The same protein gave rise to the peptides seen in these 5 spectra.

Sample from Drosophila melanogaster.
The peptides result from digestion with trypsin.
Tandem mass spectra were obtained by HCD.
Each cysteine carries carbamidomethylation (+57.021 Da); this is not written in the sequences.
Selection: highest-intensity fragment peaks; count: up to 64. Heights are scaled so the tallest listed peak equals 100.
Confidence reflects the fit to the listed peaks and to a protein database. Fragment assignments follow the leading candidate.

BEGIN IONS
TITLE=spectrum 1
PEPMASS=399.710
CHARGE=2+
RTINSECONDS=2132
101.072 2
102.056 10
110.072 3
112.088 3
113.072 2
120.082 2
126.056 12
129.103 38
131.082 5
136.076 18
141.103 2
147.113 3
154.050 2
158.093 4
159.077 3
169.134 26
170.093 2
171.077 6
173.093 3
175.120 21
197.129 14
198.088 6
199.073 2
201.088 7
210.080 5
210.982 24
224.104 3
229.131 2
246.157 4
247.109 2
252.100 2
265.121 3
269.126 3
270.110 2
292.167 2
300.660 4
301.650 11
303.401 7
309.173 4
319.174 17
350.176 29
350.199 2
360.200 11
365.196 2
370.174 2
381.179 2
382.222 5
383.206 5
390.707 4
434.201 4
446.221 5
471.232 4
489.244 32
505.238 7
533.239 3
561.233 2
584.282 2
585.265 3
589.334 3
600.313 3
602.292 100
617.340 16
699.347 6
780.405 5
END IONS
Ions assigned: y1 +R = 175.120, y3 +GS = 319.174, y4 +D = 434.201, y5 +A = 505.238, y6 +P = 602.292, y6++ = 301.650, y7 +P = 699.347, y7++ = 350.176, b2 +VP = 197.129, y1-NH3 = 158.093, y6-H2O = 584.282, y6-NH3 = 585.265, a2 = 169.134, prec-H2O++ = 390.707, internal PPAD = 381.179, R-NH3 immonium = 112.088
Putative peptide: VPPADGSR (99%)
Another precursor seems to contribute: QSAEYKENAR, 3+, precursor 399.20. Ions: y2 = 246.157, y3 = 360.200, y4 = 489.244, y5 = 617.340, y6 = 780.405

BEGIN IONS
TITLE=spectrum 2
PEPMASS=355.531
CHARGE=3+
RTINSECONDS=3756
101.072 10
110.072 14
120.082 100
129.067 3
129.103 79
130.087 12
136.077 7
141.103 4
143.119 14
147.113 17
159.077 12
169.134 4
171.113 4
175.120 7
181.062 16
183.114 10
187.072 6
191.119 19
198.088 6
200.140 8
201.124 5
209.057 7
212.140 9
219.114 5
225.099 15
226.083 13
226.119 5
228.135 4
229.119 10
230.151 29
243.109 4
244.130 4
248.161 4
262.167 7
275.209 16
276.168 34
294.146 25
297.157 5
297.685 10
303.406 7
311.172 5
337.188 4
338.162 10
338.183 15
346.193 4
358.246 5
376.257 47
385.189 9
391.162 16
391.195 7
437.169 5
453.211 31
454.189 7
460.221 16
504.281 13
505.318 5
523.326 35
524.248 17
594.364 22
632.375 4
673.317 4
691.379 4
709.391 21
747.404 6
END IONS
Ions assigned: y1 +K = 147.113, y2 +K = 275.209, y3 +T = 376.257, y4 +F = 523.326, y4++ = 262.167, y5 +A = 594.364, y5++ = 297.685, y6 +D = 709.391, b2 +QN = 243.109, y1-H2O = 129.103, y1-NH3 = 130.087, y3-H2O = 358.246, y4-H2O = 505.318, y6-H2O = 691.379, y6-H2O++ = 346.193, b2-H2O = 225.099, b2-NH3 = 226.083, b3-H2O = 338.183, b4-H2O = 453.211, b5-H2O = 524.248, a1 = 101.072, internal DA-CO = 159.077, internal DA = 187.072, internal AF-CO = 191.119, internal NL-CO = 200.140, internal LD-CO = 201.124, internal TK-H2O = 212.140, internal AF = 219.114, internal NL = 228.135, internal LD = 229.119, internal TK = 230.151, F immonium = 120.082
Putative peptide: QNLDAFTKK (99%)
Another precursor seems to contribute: EKYGPVDKLDTR, 4+, precursor 355.94. Ions: y1 = 175.120, y2 = 276.168, y3 = 391.195, y4 = 504.281, y5 = 632.375, y6 = 747.404

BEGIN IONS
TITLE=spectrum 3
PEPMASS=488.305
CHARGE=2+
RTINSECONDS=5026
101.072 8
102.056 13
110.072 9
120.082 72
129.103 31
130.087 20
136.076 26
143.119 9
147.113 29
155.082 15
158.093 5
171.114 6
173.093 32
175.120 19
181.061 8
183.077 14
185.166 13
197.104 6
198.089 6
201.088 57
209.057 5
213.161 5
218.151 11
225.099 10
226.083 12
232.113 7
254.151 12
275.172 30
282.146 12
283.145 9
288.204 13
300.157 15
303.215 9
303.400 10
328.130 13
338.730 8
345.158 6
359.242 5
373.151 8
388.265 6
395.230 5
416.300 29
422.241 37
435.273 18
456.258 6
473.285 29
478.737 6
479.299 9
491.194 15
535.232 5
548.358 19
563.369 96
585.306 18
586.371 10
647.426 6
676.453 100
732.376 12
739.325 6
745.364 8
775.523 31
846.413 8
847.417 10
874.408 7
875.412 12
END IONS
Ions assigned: y1 +K = 147.113, y2 +R = 303.215, y3 +L = 416.300, y4 +F = 563.369, y5 +L = 676.453, y5++ = 338.730, y6 +V = 775.523, y6++ = 388.265, b2 +EA = 201.088, b3 +V = 300.157, y1-H2O = 129.103, y1-NH3 = 130.087, b2-H2O = 183.077, b3-H2O = 282.146, b4-H2O = 395.230, a1 = 102.056, a2 = 173.093, prec-H2O++ = 479.299, internal AV-CO = 143.119, internal AV = 171.114, internal VL-CO = 185.166, internal VL = 213.161, F immonium = 120.082
Putative peptide: EAVLFLRK (99%)
Another precursor seems to contribute: FREPTNEINALR, 3+, precursor 487.26. Ions: y1 = 175.120, y2 = 288.204, y3 = 359.242, y4 = 473.285, y5 = 586.371, b6 = 745.364, b7 = 874.408

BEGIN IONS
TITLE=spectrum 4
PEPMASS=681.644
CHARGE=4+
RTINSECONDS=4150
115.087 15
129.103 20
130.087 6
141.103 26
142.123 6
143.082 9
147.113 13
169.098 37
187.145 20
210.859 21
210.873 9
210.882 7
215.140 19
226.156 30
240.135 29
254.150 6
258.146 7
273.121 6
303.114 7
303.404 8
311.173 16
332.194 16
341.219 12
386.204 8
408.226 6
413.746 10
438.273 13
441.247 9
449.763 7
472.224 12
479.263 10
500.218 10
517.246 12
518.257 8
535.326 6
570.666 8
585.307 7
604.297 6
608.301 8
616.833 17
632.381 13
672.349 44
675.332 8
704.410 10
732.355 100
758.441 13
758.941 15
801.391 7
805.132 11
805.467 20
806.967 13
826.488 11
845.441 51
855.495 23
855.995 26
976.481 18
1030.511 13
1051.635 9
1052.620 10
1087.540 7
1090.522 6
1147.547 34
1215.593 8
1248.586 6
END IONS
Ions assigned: y1 +K = 147.113, y3 +PP = 341.219, y4 +P = 438.273, y5 +P = 535.326, y6 +P = 632.381, y8 +PP = 826.488, y8++ = 413.746, y10 +PK = 1051.635, y16++ = 758.441, y17++ +P = 806.967, y18++ +P = 855.495, y18+++ = 570.666, y26+++ = 805.132, b2 +AA = 143.082, b3 +P = 240.135, b4 +A = 311.173, b5 +P = 408.226, b6 +A = 479.263, y1-H2O = 129.103, y1-NH3 = 130.087, y2-H2O = 226.156, a2 = 115.087, y16++ 13C = 758.941, y26+++ 13C = 805.467, y18++ 13C = 855.995
Putative peptide: AAPAPAAAPKPAPPPPAAGAPKPPPPPPPK (99%)

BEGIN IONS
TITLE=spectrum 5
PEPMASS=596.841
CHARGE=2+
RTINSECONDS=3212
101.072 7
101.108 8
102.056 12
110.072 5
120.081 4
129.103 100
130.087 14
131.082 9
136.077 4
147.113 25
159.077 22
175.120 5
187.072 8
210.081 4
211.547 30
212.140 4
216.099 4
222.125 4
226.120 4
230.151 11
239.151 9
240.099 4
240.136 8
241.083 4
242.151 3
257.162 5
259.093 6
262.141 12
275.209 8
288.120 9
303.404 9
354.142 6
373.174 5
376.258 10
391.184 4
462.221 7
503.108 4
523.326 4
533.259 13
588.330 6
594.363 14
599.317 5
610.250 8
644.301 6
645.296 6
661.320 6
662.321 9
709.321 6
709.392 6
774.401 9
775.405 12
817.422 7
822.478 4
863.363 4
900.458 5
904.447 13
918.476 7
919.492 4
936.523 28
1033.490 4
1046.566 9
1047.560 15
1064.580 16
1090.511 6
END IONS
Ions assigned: y1 +K = 147.113, y2 +K = 275.209, y3 +T = 376.258, y4 +F = 523.326, y5 +A = 594.363, y6 +D = 709.392, y7 +L = 822.478, y8 +N = 936.523, y9 +Q = 1064.580, b2 +KQ = 257.162, b5 +NLD = 599.317, b7 +AF = 817.422, b8 +T = 918.476, b9 +K = 1046.566, y1-H2O = 129.103, y1-NH3 = 130.087, y8-NH3 = 919.492, y9-NH3 = 1047.560, b2-H2O = 239.151, b2-NH3 = 240.136, b8-H2O = 900.458, a1 = 101.108, prec-NH3++ = 588.330, Q immonium = 101.072, F immonium = 120.081
Putative peptide: KQNLDAFTKK (99%)
Another precursor seems to contribute: TGEELQAAEDK, 2+, precursor 595.78. Ions: b2 = 159.077, y2 = 262.141, b3 = 288.120, y3 = 391.184, y4 = 462.221, y5 = 533.259, y6 = 661.320, y7 = 774.401

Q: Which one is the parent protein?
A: Dihydrolipoyllysine-residue succinyltransferase component of 2-oxoglutarate dehydrogenase complex, mitochondrial (Dlst, Q9VGQ1).

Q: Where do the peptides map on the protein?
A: AAPAPAAAPKPAPPPPAAGAPKPPPPPPPK (172-201), VPPADGSR (224-231), KQNLDAFTKK (281-290), QNLDAFTKK (282-290), EAVLFLRK (446-453).

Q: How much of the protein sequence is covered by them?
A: 56 of 468 residues (12%).